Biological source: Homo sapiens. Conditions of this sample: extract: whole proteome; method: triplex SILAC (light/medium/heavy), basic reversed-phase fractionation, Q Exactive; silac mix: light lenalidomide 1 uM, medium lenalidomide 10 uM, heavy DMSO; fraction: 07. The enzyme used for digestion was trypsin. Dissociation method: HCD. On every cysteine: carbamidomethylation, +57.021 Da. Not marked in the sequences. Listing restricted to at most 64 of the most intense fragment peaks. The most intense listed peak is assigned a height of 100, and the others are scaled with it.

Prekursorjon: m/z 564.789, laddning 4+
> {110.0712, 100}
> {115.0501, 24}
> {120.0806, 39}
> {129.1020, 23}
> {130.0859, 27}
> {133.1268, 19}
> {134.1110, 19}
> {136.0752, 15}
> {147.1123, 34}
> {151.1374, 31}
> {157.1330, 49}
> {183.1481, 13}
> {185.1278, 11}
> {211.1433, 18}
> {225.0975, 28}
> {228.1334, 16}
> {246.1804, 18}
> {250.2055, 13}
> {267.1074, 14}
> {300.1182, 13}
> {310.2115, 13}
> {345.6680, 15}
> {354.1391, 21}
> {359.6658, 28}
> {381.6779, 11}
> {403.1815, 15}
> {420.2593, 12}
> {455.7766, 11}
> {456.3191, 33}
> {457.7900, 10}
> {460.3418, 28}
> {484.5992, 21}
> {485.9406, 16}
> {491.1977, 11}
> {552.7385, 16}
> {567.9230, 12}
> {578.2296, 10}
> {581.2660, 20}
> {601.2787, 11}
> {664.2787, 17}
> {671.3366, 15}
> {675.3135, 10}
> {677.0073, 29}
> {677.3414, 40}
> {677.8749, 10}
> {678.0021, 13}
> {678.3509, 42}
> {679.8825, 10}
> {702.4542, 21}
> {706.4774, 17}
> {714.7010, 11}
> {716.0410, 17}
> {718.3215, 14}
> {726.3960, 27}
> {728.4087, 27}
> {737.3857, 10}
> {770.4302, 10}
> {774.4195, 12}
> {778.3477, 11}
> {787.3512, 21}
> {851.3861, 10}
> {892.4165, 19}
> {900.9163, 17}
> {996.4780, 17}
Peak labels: 110.0712 = imm(H), 115.0501 = b1, 120.0806 = imm(F), 129.1020 = y1-H2O, 130.0859 = y1-NH3, 147.1123 = y1, 183.1481 = internal PL-CO, 211.1433 = internal PL, 225.0975 = internal SH, 228.1334 = b2, 246.1804 = y2, 267.1074 = internal HE, 300.1182 = internal PSD, 310.2115 = internal VPL, 354.1391 = internal SHE, 359.6658 = b6²⁺, 403.1815 = b7²⁺, 420.2593 = y7²⁺, 455.7766 = y8²⁺, 456.3191 = y4, 484.5992 = y13³⁺, 491.1977 = internal SHEH, 552.7385 = b10²⁺, 567.9230 = b15³⁺, 581.2660 = b5, 677.0073 = y18³⁺, 677.3414 = y18³⁺+i, 677.8749 = y12²⁺, 702.4542 = y6, 714.7010 = y19³⁺, 718.3215 = b6, 726.3960 = y13²⁺, 787.3512 = b7-H2O, 851.3861 = b15²⁺, 900.9163 = b16²⁺
First choice: (carb)-AISHEHSPSDLEAHFVPLVK, 99%
Mods: carbamylation on the N-terminus
Intensity explained: 61%
Bonds covered: 14 of 19
Protein match: Serine/threonine-protein phosphatase 2A 65 kDa regulatory subunit A alpha isoform (PPP2R1A, P30153)
Species: Homo sapiens
Order taken from the database: S3-E5, S9-D10, L11-E12, P17-L18